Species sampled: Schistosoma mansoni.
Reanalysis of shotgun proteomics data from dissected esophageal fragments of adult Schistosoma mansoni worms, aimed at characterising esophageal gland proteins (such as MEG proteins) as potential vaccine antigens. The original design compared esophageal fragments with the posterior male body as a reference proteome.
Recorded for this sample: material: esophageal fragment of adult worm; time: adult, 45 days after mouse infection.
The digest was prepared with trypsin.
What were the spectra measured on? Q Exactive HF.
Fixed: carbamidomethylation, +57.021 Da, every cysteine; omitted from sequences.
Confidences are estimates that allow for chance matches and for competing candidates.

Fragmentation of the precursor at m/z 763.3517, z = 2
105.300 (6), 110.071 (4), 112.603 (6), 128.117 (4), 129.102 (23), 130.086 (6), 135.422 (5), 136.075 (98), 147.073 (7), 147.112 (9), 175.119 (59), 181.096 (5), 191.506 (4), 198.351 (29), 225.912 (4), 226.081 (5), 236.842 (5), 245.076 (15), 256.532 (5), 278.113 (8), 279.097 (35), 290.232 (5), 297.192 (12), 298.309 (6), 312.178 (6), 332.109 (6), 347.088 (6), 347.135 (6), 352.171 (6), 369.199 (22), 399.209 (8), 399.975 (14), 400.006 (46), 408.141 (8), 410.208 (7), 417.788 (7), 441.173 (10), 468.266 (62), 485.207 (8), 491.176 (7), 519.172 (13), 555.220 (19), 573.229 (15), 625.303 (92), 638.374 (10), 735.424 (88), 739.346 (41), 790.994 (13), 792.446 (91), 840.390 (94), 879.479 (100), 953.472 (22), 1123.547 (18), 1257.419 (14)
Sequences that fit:
* [Gln->pyro-Glu]-QPYNSITNPESHR: 99%
Modifications: cyclisation to pyroglutamate on the N-terminus
Elemental formula: C65H96N20O23
Calculated mass: 1524.6957 Da
Bonds covered: 7 of 12
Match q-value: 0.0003
Residues whose order the peaks leave open: Q1-S5, P9-E10
Fragment annotation: 110.071 is imm H; 136.075 is imm Y; 175.119 is y1; 181.096 is a2; 312.178 is y2; 399.209 is y3; 555.220 is b5-H2O; 573.229 is b5; 625.303 is y5; 739.346 is y6; 840.390 is y7; 953.472 is y8